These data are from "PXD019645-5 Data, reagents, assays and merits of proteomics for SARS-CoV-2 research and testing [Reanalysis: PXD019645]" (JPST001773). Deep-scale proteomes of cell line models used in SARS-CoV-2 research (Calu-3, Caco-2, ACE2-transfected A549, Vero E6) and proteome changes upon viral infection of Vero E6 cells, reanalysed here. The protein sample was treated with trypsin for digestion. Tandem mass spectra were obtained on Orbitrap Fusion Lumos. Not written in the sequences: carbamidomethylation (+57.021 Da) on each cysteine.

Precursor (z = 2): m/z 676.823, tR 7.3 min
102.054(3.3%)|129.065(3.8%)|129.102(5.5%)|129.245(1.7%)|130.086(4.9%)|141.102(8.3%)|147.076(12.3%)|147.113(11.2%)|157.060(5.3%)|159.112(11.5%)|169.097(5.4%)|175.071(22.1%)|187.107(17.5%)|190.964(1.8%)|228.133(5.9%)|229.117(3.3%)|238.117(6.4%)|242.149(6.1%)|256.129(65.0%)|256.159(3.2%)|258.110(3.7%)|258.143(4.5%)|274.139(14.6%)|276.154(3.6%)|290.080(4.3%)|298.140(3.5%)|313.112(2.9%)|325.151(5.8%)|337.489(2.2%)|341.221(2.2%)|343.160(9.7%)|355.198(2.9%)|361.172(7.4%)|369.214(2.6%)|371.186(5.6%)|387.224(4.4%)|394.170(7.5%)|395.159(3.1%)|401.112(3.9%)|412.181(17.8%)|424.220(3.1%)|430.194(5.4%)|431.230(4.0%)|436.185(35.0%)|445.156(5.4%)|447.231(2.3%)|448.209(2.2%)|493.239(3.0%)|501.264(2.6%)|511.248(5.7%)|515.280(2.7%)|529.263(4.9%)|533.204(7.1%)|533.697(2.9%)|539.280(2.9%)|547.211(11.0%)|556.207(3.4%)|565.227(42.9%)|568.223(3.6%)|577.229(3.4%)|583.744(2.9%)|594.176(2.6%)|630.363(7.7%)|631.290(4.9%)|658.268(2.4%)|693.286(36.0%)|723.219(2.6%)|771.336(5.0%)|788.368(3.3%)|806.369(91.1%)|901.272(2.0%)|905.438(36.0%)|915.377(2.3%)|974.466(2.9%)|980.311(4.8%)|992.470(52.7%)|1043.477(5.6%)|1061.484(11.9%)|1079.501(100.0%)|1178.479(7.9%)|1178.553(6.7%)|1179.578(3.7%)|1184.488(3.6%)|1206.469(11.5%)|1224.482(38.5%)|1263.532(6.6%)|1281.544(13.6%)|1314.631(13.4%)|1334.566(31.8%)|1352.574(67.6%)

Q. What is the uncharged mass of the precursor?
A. 1351.631 Da, from (m/z − 1.00728) × 2.

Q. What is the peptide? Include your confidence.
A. SSVSSVLQECEK (confident)

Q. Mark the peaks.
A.
1079.501 → y9
806.369 → y6
256.129 → b3-H2O
992.470 → y8
565.227 → y4
693.286 → y5
905.438 → y7
436.185 → y3
175.071 → b2
187.107 → int(SV)
274.139 → b3
147.076 → a2
1061.484 → y9-H2O
159.112 → int(SV-CO)
147.113 → y1
547.211 → y4-H2O
343.160 → b4-H2O
361.172 → b4
242.149 → int(LQ)
129.102 → y1-H2O
430.194 → b5-H2O
169.097 → int(SV-H2O)
157.060 → b2-H2O
529.263 → b6-H2O
130.086 → y1-NH3
258.143 → y2-H2O
387.224 → int(SSVL)
290.080 → int(EC)
258.110 → int(QE)
276.154 → y2
102.054 → immonium E
974.466 → y8-H2O

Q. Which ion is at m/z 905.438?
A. The peak at m/z 905.438 is assigned to y7, which represents the last 7 residues (VLQECEK), charge 1+.

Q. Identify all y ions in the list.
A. y1, y2, y3, y4, y5, y6, y7, y8 and y9.